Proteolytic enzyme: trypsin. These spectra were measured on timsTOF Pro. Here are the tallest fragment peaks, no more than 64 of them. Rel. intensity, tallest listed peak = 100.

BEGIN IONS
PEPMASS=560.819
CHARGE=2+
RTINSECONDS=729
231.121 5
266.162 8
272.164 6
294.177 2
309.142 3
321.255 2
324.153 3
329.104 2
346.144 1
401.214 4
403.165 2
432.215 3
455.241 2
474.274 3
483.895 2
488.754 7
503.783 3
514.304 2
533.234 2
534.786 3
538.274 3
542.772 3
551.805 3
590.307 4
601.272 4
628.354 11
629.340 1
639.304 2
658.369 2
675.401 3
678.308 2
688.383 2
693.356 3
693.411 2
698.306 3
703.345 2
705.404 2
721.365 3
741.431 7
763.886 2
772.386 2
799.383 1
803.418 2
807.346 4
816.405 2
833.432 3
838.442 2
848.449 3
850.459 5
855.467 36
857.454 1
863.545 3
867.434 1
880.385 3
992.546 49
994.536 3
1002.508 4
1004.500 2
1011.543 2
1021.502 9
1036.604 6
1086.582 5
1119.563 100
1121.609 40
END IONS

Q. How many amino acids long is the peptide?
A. A total of 9 residues.

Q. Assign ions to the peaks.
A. y3 = 401.214, y4 = 514.304, y5 = 628.354, y6 = 741.431, y7 = 855.467, y8 = 992.546, b2 = 266.162, y7-NH3 = 838.442, b5-NH3 = 590.307, parent-H2O 2+ = 551.805

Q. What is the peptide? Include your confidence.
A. KHNLNIEPR 0.98

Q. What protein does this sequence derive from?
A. 2Fe-2S ferredoxin (BKM63_20310, A0A1J7BNM4), residues 68 to 76.